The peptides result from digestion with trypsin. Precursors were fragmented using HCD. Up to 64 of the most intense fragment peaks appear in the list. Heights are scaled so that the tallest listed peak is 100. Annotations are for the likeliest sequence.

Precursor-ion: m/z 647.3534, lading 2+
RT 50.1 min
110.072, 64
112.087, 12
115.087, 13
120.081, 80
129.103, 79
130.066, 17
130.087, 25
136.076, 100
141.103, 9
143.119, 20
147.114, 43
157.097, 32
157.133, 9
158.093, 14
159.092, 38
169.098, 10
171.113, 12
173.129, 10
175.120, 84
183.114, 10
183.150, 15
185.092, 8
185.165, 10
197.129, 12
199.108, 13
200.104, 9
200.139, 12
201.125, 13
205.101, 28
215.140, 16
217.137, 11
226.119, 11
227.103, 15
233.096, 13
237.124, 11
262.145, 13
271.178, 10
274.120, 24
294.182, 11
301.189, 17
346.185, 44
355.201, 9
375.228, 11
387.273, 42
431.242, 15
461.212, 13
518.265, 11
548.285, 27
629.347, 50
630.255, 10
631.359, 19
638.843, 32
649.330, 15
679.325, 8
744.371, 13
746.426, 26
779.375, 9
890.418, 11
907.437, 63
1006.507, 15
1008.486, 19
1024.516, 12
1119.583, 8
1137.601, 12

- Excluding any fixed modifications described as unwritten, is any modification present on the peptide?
  Modifications to report: none.

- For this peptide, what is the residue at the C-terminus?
  It is arginine (R).

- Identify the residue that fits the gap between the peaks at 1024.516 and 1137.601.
  Peak-to-peak difference 113.085; matches leucine or isoleucine (L/I), residue mass 113.084.

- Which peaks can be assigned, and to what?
  136.076 immonium Y; 175.120 y1+; 907.437 b7+; 387.273 y3+; 638.843 p-NH3++; 548.285 b4+; 746.426 y6+; 1006.507 b8+; 158.093 y1-NH3+; 112.087 immonium R-NH3; 1024.516 y8+; 1137.601 y9+; 890.418 b7-NH3+; 271.178 y2-NH3+; 1119.583 b9+; 679.325 b5+

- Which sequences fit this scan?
  RIYDMIDVLR
ID confidence: almost certain, 99%
Alternative assignments: none in contention

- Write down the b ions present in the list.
  b4, b5, b7, b8 and b9.

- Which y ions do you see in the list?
  y1, y3, y6, y8 and y9.

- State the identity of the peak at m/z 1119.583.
  Peak at m/z 1119.583, assigned b9+: the first 9 residues (RIYDMIDVL), charge 1+.